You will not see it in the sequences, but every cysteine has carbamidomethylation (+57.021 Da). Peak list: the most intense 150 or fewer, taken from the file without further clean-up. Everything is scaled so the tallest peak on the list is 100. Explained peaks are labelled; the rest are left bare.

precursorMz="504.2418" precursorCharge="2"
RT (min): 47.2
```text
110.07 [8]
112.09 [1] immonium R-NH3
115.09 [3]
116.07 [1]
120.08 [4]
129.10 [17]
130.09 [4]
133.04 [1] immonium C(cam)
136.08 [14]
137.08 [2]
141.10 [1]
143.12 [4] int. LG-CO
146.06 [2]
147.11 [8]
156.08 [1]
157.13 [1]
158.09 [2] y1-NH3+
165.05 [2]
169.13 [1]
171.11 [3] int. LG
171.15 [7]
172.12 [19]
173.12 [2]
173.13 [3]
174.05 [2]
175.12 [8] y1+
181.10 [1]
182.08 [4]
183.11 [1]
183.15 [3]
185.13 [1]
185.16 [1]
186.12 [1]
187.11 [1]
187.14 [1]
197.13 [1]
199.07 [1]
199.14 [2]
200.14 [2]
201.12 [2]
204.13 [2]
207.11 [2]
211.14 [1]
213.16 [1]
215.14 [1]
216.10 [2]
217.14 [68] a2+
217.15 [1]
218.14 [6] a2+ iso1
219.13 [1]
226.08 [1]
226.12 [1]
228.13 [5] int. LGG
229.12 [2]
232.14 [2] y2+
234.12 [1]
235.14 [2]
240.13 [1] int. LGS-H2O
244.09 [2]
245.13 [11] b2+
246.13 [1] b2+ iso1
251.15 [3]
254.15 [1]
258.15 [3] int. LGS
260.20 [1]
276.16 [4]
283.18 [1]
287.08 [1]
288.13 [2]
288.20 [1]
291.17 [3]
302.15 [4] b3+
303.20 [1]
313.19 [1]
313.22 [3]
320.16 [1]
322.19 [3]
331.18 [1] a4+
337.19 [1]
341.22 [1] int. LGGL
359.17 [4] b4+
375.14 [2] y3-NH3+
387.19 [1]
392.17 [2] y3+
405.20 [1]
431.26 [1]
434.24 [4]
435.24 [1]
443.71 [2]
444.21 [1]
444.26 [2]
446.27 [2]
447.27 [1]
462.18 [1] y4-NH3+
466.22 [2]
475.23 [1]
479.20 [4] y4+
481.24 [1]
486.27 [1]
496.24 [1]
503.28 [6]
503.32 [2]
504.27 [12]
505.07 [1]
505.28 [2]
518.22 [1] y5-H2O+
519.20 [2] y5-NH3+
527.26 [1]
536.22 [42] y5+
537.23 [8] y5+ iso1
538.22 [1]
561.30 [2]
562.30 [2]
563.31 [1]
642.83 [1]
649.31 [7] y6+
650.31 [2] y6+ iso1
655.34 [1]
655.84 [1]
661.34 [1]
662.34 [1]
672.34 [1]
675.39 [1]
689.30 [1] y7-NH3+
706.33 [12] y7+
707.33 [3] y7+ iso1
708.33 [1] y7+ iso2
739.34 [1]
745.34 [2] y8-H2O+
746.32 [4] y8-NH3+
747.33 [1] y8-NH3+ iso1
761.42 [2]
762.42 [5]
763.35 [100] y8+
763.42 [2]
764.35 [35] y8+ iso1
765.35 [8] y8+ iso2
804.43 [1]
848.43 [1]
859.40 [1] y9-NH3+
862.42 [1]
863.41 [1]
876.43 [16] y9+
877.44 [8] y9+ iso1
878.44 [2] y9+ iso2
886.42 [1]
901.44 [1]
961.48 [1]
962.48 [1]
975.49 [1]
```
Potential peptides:
  MLGGLGSCGR: 50%
  MLGGIGSCGR: 50%
The sequence fits with Ile and with Leu.

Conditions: Protease used: trypsin. The instrument was Orbitrap Exploris 480, and the fragmentation method was HCD.